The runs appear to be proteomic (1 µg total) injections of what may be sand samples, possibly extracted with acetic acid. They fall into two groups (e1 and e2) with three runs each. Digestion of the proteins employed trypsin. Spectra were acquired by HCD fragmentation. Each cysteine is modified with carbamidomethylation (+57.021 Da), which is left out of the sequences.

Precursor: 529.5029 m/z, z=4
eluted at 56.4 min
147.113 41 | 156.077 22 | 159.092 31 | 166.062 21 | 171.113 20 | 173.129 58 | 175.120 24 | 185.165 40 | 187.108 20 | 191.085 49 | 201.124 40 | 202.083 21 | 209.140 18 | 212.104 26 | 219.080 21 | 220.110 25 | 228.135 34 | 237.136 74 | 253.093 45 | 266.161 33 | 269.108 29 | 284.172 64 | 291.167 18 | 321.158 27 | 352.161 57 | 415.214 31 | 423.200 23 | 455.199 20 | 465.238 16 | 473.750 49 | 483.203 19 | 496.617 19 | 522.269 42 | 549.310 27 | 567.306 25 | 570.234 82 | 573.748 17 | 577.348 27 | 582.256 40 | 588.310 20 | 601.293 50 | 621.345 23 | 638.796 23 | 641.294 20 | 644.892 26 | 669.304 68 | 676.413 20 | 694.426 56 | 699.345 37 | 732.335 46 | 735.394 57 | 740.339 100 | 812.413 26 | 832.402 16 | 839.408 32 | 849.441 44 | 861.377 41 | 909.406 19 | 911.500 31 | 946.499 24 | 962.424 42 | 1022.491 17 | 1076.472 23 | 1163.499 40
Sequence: SMVHDVAVLSNTEMWMHK
Confidence: 0.99
Also possible: none
Modified residues: none | Chemical formula: C91H143N25O27S3 | Precursor error: +3.7 ppm | Matched intensity: 44% | Bond coverage: 14 of 17 | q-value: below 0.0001 | Neutral mass: 2113.982 Da | Stretches of unproven order: S1-M2, V3-D5
Assigned peaks: [(740.339, "b(7)"), (570.234, "b(5)"), (669.304, "b(6)"), (284.172, "y(2)"), (352.161, "internal VHD"), (601.293, "y(4)"), (191.085, "a(2)"), (732.335, "y(5)"), (962.424, "y(7)"), (861.377, "y(6)"), (147.113, "y(1)"), (582.256, "y(9)++"), (1163.499, "y(9)"), (266.161, "y(2)-H2O"), (839.408, "b(8)"), (415.214, "y(3)"), (159.092, "imm. W"), (423.200, "internal HDVA"), (1076.472, "y(8)"), (638.796, "y(10)++"), (219.080, "b(2)"), (483.203, "internal MVHD")]